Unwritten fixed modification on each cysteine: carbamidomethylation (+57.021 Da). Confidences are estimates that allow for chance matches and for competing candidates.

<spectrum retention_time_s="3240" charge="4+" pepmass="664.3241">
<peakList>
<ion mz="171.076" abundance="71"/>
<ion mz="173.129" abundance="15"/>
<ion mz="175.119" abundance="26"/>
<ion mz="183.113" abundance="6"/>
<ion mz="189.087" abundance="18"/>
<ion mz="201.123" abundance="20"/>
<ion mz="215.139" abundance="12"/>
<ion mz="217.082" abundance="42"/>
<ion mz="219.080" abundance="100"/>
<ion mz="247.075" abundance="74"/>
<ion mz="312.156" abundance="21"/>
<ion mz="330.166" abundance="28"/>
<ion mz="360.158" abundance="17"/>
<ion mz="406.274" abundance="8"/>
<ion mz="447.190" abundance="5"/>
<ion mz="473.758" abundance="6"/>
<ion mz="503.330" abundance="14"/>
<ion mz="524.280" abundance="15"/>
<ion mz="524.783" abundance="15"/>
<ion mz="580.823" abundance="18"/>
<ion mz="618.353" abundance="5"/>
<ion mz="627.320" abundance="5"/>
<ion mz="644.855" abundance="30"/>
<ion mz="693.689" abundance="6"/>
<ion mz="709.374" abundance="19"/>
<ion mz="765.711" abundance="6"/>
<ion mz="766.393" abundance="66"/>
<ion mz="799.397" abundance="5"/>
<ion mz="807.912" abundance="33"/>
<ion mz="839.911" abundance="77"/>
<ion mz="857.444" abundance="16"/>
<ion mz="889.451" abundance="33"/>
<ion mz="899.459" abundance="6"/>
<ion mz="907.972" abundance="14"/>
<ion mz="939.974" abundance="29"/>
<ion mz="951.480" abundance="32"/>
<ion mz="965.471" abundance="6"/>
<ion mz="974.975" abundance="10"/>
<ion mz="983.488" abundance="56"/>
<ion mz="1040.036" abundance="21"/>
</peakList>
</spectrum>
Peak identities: 175.12 = y1 +R, 503.33 = y4 +LSK, 618.35 = y5 +D, 473.76 = y8^2 +GRD, 524.28 = y9^2 +T, 580.82 = y10^2 +I, 644.86 = y11^2 +Q, 709.37 = y12^2 +E, 766.39 = y13^2 +N, 839.91 = y14^2 +M(+15.99), 889.45 = y15^2 +V, 939.97 = y16^2 +T, 983.49 = y17^2 +S, 1040.04 = y18^2 +L, 693.69 = y18^3, 765.71 = y20^3 +SE, 247.08 = b2 +DM, 360.16 = b3 +L, 447.19 = b4 +S, 807.91 = y14-CH4SO^2, 857.44 = y15-CH4SO^2, 907.97 = y16-CH4SO^2, 974.98 = y17-NH3^2, 219.08 = a2, 171.08 = int(ST-H2O), 173.13 = int(LS-CO), 183.11 = int(LS-H2O), 189.09 = int(ST), 201.12 = int(LS), 215.14 = int(IT), 217.08 = int(SE), 312.16 = int(LSE-H2O), 330.17 = int(LSE), 524.78 = y9^2 isotope
ID: DMLSELSTVM(+15.99)NEQITGRDDLSKR, probability 0.99
Modifications: oxidation on M10; Elemental formula: C107H184N32O42S2; Mass error: -0.5 ppm; Bonds covered: 17 of 22

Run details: The sample analysed here came from Homo sapiens. Peptides were generated by digestion with trypsin. The method of fragmentation was HCD.